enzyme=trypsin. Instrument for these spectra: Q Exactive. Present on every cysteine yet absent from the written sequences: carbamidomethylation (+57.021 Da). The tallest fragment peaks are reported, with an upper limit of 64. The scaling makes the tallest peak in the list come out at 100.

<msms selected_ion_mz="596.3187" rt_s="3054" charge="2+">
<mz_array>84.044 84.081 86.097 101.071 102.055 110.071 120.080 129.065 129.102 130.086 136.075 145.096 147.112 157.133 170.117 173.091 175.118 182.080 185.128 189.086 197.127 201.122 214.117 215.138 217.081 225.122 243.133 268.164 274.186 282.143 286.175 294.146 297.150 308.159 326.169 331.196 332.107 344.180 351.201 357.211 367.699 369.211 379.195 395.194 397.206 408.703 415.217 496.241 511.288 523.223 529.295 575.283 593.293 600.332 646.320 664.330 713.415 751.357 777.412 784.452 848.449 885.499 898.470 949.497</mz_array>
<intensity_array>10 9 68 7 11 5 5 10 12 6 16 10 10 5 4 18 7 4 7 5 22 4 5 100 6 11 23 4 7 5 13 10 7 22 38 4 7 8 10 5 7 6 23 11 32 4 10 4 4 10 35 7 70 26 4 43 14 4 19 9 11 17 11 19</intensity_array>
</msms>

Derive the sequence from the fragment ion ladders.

The precursor ion (m/z 596.3187, charge 2+) has a neutral mass of 1190.623 Da.

Stepping through the y ions from the C-terminus, beginning from water plus a proton (19.018):
y1 147.112: +128.094 = K
y2 294.146: +147.034 = M(+15.99)
y3 395.194: +101.048 = T
y4 496.241: +101.047 = T
y5 593.293: +97.052 = P
y6 664.330: +71.037 = A
y7 777.412: +113.082 = L/I
y8 848.449: +71.037 = A
y9 949.497: +101.048 = T
Last y ion to whole peptide (MH+): 242.13 = perhaps E + L/I, or K + N (order unknown)

In the b series, reading runs from the N-terminus and begins at a proton (1.007):
b2 243.133: +242.126 = perhaps E + L/I, or K + N (order unknown)
b3 344.180: +101.047 = T
b4 415.217: +71.037 = A

Result: [242.126 Da]TALAPTTM[Oxidation]K, incomplete where a mass is shown. Mass does not tell L from I, so L stands for either.

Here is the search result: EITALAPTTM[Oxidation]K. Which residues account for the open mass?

Gap 242.126 -> EI (242.127)
Its calculated mass is 1190.622 Da, and the precursor gives 1190.623.

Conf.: firm
Interpreted peaks:
ion	m/z
Imm-E-H2O	84.044
Imm-K-NH3	84.081
Imm-L/I	86.097
a1	102.055
y1-H2O	129.102
y1-NH3	130.086
int(TA-CO)	145.096
y1	147.112
int(AL-CO)	157.133
int(TA)	173.091
int(AL)	185.128
a2	215.138
b2-H2O	225.122
b2	243.133
int(ITA-H2O)	268.164
int(ITA)	286.175
y2	294.146
y5^2	297.150
b3-H2O	326.169
y3-CH4SO	331.196
b3	344.180
int(TALA)	357.211
y3	395.194
b4-H2O	397.206
b4	415.217
y4	496.241
y5-CH4SO	529.295
y5-H2O	575.283
y5	593.293
y6-CH4SO	600.332
y6-H2O	646.320
y6	664.330
y7-CH4SO	713.415
y7	777.412
y8-CH4SO	784.452
y8	848.449
y9-CH4SO	885.499
y9	949.497